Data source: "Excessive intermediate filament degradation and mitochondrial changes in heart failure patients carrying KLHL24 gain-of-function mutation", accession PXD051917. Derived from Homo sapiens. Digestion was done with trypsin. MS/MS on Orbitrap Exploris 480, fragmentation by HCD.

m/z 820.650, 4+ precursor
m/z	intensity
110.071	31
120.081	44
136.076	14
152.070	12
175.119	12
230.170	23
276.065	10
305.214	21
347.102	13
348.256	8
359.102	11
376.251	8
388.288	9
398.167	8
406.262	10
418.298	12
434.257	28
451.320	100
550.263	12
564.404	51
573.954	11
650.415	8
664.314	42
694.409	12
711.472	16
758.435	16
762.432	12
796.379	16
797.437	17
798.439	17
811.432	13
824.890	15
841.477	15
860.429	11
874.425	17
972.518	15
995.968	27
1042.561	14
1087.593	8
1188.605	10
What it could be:
* (+304.21)-LFEFMHETHDGVQDMAC(+57.02)DTFIK(+304.21) [0.99]
Explained intensity: 63% | Bond coverage: 11 of 21 | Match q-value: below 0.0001 | Source protein: Exportin-1 (XPO1, O14980)
What each peak is: 110.071: imm(H), 120.081: imm(F), 276.065: internal C(+57.02)D, 305.214: cleaved tag, 347.102: internal AC(+57.02)D, 418.298: b1, 451.320: y1, 550.263: b11³⁺, 564.404: y2, 664.314: b14³⁺, 694.409: b3, 711.472: y3, 796.379: b10²⁺, 824.890: b11²⁺, 841.477: b4, 874.425: b12²⁺, 972.518: b5, 995.968: b14²⁺